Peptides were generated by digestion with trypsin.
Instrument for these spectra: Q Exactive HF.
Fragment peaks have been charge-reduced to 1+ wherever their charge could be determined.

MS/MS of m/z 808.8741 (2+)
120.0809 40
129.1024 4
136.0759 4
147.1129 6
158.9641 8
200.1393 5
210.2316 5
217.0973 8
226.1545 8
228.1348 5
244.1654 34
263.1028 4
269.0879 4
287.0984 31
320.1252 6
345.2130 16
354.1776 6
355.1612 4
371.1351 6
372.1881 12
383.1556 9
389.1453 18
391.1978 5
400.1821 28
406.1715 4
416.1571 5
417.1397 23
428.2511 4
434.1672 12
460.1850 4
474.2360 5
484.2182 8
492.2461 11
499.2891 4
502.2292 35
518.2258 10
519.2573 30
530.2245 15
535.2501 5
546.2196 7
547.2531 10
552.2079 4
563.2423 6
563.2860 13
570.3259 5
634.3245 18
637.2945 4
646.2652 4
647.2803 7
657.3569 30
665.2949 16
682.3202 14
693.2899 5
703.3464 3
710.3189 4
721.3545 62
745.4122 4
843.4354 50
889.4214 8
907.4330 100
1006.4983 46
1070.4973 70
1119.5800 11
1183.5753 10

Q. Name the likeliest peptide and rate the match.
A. FN[Deamidated]GNLYWSAAM[Oxidation]TPK (0.99)

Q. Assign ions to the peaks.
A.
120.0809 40 imm. F
129.1024 4 y1-H2O
136.0759 4 imm. Y
147.1129 6 y1
158.9641 8 ?
200.1393 5 NL-CO internal
210.2316 5 ?
217.0973 8 ?
226.1545 8 y2-H2O
228.1348 5 NL internal
244.1654 34 y2
263.1028 4 b2
269.0879 4 ?
287.0984 31 N[Deamidated]GN internal
320.1252 6 b3
345.2130 16 y3
354.1776 6 ?
355.1612 4 ?
371.1351 6 ?
372.1881 12 ?
383.1556 9 ?
389.1453 18 ?
391.1978 5 NLY internal
400.1821 28 N[Deamidated]GNL internal
406.1715 4 a4
416.1571 5 b4-H2O
417.1397 23 b4-NH3
428.2511 4 y4-CH4SO
434.1672 12 b4
460.1850 4 ?
474.2360 5 y4-H2O
484.2182 8 ?
492.2461 11 y4
499.2891 4 y5-CH4SO
502.2292 35 ?
518.2258 10 ?
519.2573 30 a5
530.2245 15 b5-NH3
535.2501 5 ?
546.2196 7 ?
547.2531 10 b5
552.2079 4 ?
563.2423 6 ?
563.2860 13 y5
570.3259 5 y6-CH4SO
634.3245 18 y6
637.2945 4 ?
646.2652 4 ?
647.2803 7 ?
657.3569 30 y7-CH4SO
665.2949 16 ?
682.3202 14 a6
693.2899 5 b6-NH3
703.3464 3 y7-H2O
710.3189 4 b6
721.3545 62 y7
745.4122 4 ?
843.4354 50 y8-CH4SO
889.4214 8 y8-H2O
907.4330 100 y8
1006.4983 46 y9-CH4SO
1070.4973 70 y9
1119.5800 11 y10-CH4SO
1183.5753 10 y10